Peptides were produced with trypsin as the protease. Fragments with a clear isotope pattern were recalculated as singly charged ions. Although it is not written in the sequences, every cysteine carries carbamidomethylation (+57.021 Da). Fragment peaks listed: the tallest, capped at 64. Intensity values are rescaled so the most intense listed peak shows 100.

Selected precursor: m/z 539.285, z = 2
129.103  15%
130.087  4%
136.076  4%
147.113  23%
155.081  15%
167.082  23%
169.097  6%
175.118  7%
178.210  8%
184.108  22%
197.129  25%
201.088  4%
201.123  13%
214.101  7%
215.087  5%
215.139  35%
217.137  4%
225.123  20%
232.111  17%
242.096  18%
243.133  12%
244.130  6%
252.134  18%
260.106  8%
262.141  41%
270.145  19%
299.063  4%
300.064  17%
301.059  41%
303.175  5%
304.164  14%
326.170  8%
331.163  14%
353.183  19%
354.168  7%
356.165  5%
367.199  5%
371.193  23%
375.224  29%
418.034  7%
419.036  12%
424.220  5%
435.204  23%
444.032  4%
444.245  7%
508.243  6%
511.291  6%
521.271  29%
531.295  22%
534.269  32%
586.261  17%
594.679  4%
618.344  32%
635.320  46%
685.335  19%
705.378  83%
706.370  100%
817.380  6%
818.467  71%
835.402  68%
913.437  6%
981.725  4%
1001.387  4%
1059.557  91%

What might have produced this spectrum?
QMISSGVIDK
Estimated confidence: 0.99

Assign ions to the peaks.
705.378: y7+
818.467: y8+
262.141: y2+
618.344: y6+
375.224: y3+
147.113: y1+
685.335: b7-H2O+
242.096: b2-H2O+
232.111: a2+
586.261: b6-H2O+
129.103: y1-H2O+
331.163: int(SSGV)
260.106: b2+
244.130: y2-H2O+
913.437: b9-H2O+
356.165: b3-NH3+
130.087: y1-NH3+